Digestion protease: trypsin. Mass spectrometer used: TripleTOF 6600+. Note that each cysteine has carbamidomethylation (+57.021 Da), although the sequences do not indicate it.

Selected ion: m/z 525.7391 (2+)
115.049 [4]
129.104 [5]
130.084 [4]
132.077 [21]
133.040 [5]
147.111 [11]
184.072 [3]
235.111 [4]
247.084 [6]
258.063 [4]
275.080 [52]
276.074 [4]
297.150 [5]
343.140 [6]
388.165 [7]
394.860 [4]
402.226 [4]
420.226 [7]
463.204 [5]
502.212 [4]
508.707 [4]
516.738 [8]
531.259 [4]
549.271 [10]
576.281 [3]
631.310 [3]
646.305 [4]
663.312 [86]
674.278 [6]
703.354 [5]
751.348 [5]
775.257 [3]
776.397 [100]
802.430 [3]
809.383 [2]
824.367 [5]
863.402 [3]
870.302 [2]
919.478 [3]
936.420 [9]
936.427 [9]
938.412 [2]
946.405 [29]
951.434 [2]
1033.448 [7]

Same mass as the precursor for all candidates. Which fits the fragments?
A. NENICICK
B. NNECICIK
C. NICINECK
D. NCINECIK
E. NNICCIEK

D: NCINECIK. b and y ions matched in the spectrum: 3 for A, 3 for B, 4 for C, 9 for D and 4 for E.

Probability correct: 0.99
Peak annotations: y1 147.111 | y3 420.226 | y4 549.271 | y5 663.312 | y6 776.397 | y7 936.427 | b2 275.080 | b3 388.165 | b4 502.212 | y1-17 130.084 | y4-18 531.259 | a2 247.084 | parent-18^2+ 516.738